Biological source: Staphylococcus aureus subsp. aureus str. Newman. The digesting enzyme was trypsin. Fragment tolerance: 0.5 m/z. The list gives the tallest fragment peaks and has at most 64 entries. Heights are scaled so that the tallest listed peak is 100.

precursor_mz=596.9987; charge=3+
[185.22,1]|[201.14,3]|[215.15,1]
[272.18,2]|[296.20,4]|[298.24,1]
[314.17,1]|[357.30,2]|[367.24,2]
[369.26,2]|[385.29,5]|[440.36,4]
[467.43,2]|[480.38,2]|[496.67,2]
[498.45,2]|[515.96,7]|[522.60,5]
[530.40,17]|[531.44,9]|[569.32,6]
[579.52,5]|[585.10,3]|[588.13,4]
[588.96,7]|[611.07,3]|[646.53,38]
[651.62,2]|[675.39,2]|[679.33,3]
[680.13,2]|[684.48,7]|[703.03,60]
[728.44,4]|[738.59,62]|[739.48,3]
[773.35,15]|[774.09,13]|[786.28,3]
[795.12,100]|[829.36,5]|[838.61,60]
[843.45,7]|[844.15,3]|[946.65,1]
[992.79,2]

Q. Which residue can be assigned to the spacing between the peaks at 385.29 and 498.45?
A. With a residue mass of 113.08, leucine or isoleucine (L/I) matches the gap of 113.16.

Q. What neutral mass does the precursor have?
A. The calculation (m/z − 1.00728) × 3 returns 1787.974 Da.

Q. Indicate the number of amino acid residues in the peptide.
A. Its length is 16 residues.

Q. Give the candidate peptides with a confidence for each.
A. ISLALDDQK[Label:13C(6)15N(2)]LDEAAIR[Label:13C(6)15N(4)]
Chance of being right: 99%

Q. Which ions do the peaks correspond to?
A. {"185.22": "y1+", "201.14": "b2+", "296.20": "b3-H2O+", "298.24": "y2+", "357.30": "a4+", "367.24": "b4-H2O+", "369.26": "y3+", "385.29": "b4+", "440.36": "y4+", "480.38": "b5-H2O+", "498.45": "b5+", "530.40": "y14+++", "569.32": "y5+", "588.96": "y10++", "611.07": "b11++", "646.53": "y11++", "684.48": "y6+", "703.03": "y12++", "728.44": "b7+", "738.59": "y13++", "795.12": "y14++", "838.61": "y15++"}